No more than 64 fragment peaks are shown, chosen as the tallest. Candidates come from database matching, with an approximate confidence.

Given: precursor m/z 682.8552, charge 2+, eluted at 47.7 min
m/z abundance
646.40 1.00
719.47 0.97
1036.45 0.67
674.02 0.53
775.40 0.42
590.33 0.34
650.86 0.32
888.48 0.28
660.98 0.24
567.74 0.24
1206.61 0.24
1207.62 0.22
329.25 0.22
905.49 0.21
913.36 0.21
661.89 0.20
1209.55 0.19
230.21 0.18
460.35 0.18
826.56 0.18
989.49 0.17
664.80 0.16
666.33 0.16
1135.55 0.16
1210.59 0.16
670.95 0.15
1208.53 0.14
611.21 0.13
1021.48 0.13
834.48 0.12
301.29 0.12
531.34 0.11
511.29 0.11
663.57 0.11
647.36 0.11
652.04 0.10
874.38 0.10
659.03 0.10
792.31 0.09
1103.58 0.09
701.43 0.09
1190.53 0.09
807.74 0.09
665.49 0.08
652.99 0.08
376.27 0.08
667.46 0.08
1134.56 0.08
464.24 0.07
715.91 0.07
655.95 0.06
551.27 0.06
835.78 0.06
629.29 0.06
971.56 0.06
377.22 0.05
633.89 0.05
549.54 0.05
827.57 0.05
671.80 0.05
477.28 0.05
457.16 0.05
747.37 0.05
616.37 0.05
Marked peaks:
a(1)+	301.29
b(1)+	329.25
y(3)+	376.27
b(2)+	460.35
y(4)+	477.28
b(3)+	531.34
y(5)+	590.33
b(4)-NH3+	629.29
b(4)+	646.40
b(4)+ isotope	647.36
precursor-H2O++	674.02
y(6)+	719.47
a(5)+	747.37
b(5)+	775.40
y(7)+	834.48
b(6)+	888.48
y(8)+	905.49
b(7)-H2O+	971.56
b(7)+	989.49
y(9)+	1036.45
b(8)+	1103.58
b(9)+	1190.53
Leading candidate: (tmt)-VMADELTNSR
Estimated probability: 0.99
Mods: a TMT 6/10/11-plex tag on the N-terminus
Precursor error: -0.7 ppm
Bonds covered: 9 of 9
Protein: Golgin-45 (BLZF1, Q9H2G9)
Species: Homo sapiens
Neutral mass: 1363.696 Da
Order not shown by the fragments: none

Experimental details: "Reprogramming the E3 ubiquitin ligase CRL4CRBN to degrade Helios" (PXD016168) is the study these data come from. Species of origin: Homo sapiens. Proteolysis: trypsin. The spectra come from Orbitrap Fusion Lumos, and fragmentation was by CID. Fragment tolerance: 0.5 m/z.